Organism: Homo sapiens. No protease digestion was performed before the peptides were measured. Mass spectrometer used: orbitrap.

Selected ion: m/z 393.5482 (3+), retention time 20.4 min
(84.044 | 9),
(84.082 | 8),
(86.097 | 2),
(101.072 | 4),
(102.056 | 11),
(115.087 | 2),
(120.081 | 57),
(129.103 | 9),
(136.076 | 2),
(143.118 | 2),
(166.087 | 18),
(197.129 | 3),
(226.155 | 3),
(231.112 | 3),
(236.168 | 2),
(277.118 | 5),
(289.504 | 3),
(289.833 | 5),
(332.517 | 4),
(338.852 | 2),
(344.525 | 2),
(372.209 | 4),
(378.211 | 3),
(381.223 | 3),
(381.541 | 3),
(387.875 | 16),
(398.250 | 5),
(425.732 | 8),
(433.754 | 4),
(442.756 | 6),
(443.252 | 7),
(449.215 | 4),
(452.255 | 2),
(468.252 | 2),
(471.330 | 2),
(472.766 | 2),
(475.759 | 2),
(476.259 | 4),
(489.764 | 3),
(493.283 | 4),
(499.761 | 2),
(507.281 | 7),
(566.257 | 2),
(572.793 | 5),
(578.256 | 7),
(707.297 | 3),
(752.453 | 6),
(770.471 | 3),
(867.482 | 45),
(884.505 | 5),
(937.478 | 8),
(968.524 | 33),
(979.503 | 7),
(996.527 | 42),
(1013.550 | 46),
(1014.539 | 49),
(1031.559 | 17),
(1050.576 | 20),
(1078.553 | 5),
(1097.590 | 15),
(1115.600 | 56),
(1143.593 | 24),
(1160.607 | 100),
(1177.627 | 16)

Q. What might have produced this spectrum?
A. QLRSKRDEF
Certainty: 99%

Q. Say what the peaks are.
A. [(84.044, "imm. E-H2O"), (84.082, "imm. K-NH3"), (86.097, "imm. L/I"), (101.072, "a1+"), (102.056, "imm. E"), (120.081, "imm. F"), (166.087, "y1+"), (277.118, "y2-H2O+"), (381.223, "b3-NH3+"), (387.875, "p-NH3+++"), (398.250, "b3+"), (433.754, "b7-H2O++"), (442.756, "b7++"), (468.252, "b4-NH3+"), (507.281, "b8++"), (566.257, "y4+"), (752.453, "b6-NH3+"), (867.482, "b7-NH3+"), (884.505, "b7+"), (937.478, "y7+"), (996.527, "b8-NH3+"), (1013.550, "b8+"), (1050.576, "y8+")]

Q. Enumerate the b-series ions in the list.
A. b3, b7 and b8.

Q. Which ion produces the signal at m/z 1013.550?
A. m/z 1013.550 is b8+: the first 8 residues (QLRSKRDE), charge 1+.

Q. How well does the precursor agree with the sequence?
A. m/z (calc) = 393.5474; error = +2.0 ppm.

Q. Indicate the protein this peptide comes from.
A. Ubiquitin domain-containing protein 1 (UBTD1, Q9HAC8), residues 46 to 54; number of other genes with the same peptide: 1.